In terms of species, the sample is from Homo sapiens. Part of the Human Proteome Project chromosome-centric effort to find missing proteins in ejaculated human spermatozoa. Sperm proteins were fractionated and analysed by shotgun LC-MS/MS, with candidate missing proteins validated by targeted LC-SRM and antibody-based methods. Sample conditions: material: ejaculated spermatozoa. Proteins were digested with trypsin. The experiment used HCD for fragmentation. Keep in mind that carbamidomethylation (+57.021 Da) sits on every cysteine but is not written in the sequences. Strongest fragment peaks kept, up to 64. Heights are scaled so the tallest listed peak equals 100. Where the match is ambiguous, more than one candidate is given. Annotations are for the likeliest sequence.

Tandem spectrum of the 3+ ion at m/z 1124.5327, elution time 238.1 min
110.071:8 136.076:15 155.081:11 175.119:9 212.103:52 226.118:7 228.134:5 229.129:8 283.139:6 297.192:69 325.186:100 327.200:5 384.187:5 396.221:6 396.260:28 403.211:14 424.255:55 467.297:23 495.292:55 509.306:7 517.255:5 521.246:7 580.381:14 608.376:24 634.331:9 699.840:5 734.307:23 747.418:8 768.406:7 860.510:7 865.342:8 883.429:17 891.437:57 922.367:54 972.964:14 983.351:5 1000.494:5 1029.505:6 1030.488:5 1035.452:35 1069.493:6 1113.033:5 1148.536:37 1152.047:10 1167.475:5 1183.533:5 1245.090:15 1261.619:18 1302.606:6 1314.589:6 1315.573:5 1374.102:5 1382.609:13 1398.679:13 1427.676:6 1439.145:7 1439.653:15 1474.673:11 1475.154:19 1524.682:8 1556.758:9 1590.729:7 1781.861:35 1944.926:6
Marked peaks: 175.12 y1; 403.21 y3; 517.26 y4; 734.31 y6; 865.34 y7; 922.37 y8; 1035.45 y9; 1148.54 y10; 1261.62 y11; 1398.68 y12; 699.84 y12 2+; 1556.76 y14; 1781.86 y16; 891.44 y16 2+; 1944.93 y17; 972.96 y17 2+; 1029.51 y18 2+; 1152.05 y21 2+; 1245.09 y23 2+; 1382.61 y25 2+; 1439.15 y26 2+; 1474.67 y27 2+; 155.08 b2; 212.10 b3; 325.19 b4; 424.26 b5; 495.29 b6; 608.38 b7; 768.41 b8; 883.43 b9; 1069.49 b11; 1183.53 b13; 1314.59 b14; 1427.68 b15; 1590.73 b16; 1374.10 y25-NH3 2+; 297.19 a4; 396.26 a5; 467.30 a6; 580.38 a7; 226.12 int(PQ); 228.13 int(GGL); 283.14 int(PQG); 327.20 int(GGLV); 384.19 int(PQGT); 521.25 int(PQGTH); 634.33 int(PQGTHL); 110.07 imm. H; 136.08 imm. Y; 1439.65 y26 2+ iso1
Interpretation: PGGLVALCDGEGGMLYPQGTHLLLGMGCNPMR
Chance of being right: 0.99
Elemental formula: C143H231N41O43S5
Calculated monoisotopic mass: 3370.5753 Da
Precursor mass error: +0.3 ppm
Explained intensity: 91%
Bond coverage: 24 of 31
Protein match: Fascin-3 (FSCN3, Q9NQT6)
Protein's organism: Homo sapiens
Neutral mass: 3370.576 Da